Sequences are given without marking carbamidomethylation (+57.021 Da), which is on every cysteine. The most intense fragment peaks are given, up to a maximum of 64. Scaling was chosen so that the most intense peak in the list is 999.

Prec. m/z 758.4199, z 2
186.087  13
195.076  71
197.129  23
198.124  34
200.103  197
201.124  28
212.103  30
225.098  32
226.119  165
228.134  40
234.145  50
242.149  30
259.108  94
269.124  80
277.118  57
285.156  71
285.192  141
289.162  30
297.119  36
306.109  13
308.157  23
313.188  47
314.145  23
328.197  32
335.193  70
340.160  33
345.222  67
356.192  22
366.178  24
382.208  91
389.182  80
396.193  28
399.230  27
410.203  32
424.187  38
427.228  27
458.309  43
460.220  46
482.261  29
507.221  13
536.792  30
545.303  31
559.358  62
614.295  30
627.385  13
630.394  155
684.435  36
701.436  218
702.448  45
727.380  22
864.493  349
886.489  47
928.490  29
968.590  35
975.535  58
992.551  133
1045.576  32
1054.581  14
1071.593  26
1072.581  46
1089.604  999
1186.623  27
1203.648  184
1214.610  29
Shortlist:
  AAGLNPQYAATIGIR: 0.99
Backbone bonds with an ion: 10 of 14
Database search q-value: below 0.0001
From protein: Putative 60S ribosomal protein L13 (LMXM_08_29_2460, E9ALH7)
Protein positions: 87-101
Protein's organism: Leishmania mexicana
Measured neutral mass: 1514.825 Da
Fragment assignments: internal PQ-CO = 198.12 | b3 = 200.10 | internal NP = 212.10 | internal PQ = 226.12 | internal LN = 228.13 | internal AGL = 242.15 | internal GLN = 285.16 | a4 = 285.19 | b4 = 313.19 | y3-NH3 = 328.20 | internal NPQ = 340.16 | y3 = 345.22 | internal AGLN = 356.19 | internal GLNP = 382.21 | internal PQY = 389.18 | b5-NH3 = 410.20 | b5 = 427.23 | y4 = 458.31 | internal PQYA = 460.22 | y10-NH3²⁺ = 536.79 | y10²⁺ = 545.30 | y5 = 559.36 | y6 = 630.39 | y7 = 701.44 | y8 = 864.49 | y9 = 992.55 | y10-H2O = 1071.59 | y10-NH3 = 1072.58 | y10 = 1089.60 | y11-NH3 = 1186.62 | y11 = 1203.65

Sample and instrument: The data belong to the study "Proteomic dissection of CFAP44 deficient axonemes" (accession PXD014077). The sample comes from Leishmania mexicana MHOM/GT/2001/U1103. Sample details: strain: MHOM/GT/2001/U1103 Cas9 T7; material: flagellar skeletons (axonemes) of promastigotes; genotype: parental (Cas9 T7); extract: detergent- and salt-insoluble flagellar skeleton fraction. Enzyme: trypsin. The fragmentation method was HCD, and the measurements were made on Q Exactive.